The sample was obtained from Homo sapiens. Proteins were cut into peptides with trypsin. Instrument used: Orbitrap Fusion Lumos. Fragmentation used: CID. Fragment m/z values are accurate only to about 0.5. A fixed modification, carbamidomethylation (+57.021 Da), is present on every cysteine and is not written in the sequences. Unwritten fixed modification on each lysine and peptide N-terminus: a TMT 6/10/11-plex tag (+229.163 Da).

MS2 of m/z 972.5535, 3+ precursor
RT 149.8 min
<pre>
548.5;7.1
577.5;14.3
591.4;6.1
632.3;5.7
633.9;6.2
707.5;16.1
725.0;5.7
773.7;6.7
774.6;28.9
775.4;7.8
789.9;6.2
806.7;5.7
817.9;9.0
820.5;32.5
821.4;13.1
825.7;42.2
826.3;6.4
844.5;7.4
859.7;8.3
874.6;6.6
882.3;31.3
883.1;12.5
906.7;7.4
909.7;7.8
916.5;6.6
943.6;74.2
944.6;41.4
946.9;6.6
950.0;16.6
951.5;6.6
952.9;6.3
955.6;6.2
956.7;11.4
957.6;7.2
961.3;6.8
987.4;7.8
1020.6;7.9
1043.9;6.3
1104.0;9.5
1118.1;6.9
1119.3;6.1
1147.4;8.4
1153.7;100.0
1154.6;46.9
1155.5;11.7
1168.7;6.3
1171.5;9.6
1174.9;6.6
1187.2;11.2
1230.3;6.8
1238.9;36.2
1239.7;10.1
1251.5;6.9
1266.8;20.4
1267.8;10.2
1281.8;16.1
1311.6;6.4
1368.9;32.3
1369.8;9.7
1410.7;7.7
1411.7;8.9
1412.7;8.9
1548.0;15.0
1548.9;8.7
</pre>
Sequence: ETSLLAVPGALSPLAIPNAAAAAAAAAAGR
Conf.: very likely, 90%
PTMs: only the fixed ones; Formula: C126[13C]4H220N35[15N]O39; Error: -1.9 ppm; Matched intensity: 57%; Backbone bonds with an ion: 7 of 29; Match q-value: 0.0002; Organism: Homo sapiens; Neutral mass: 2914.639 Da; Stretches of unproven order: E1-A6, P8-A10, P13-A15, P17-R30
Matched peaks:
<pre>
548.5;7.1 n/a
577.5;14.3 y14 2+
591.4;6.1 n/a
632.3;5.7 n/a
633.9;6.2 y15 2+
707.5;16.1 n/a
725.0;5.7 n/a
773.7;6.7 n/a
774.6;28.9 y18 2+
775.4;7.8 n/a
789.9;6.2 n/a
806.7;5.7 n/a
817.9;9.0 y19 2+
820.5;32.5 n/a
821.4;13.1 n/a
825.7;42.2 b15 2+
826.3;6.4 n/a
844.5;7.4 b6
859.7;8.3 n/a
874.6;6.6 y20 2+
882.3;31.3 b16 2+
883.1;12.5 n/a
906.7;7.4 n/a
909.7;7.8 n/a
916.5;6.6 n/a
943.6;74.2 b7
944.6;41.4 b7 isotope
946.9;6.6 n/a
950.0;16.6 n/a
951.5;6.6 n/a
952.9;6.3 n/a
955.6;6.2 n/a
956.7;11.4 n/a
957.6;7.2 n/a
961.3;6.8 n/a
987.4;7.8 y23 2+
1020.6;7.9 n/a
1043.9;6.3 n/a
1104.0;9.5 n/a
1118.1;6.9 n/a
1119.3;6.1 n/a
1147.4;8.4 n/a
1153.7;100.0 y14
1154.6;46.9 y14 isotope
1155.5;11.7 n/a
1168.7;6.3 b10
1171.5;9.6 n/a
1174.9;6.6 n/a
1187.2;11.2 n/a
1230.3;6.8 n/a
1238.9;36.2 n/a
1239.7;10.1 n/a
1251.5;6.9 n/a
1266.8;20.4 y15
1267.8;10.2 y15 isotope
1281.8;16.1 b11
1311.6;6.4 n/a
1368.9;32.3 b12
1369.8;9.7 b12 isotope
1410.7;7.7 n/a
1411.7;8.9 n/a
1412.7;8.9 n/a
1548.0;15.0 y18
1548.9;8.7 y18 isotope
</pre>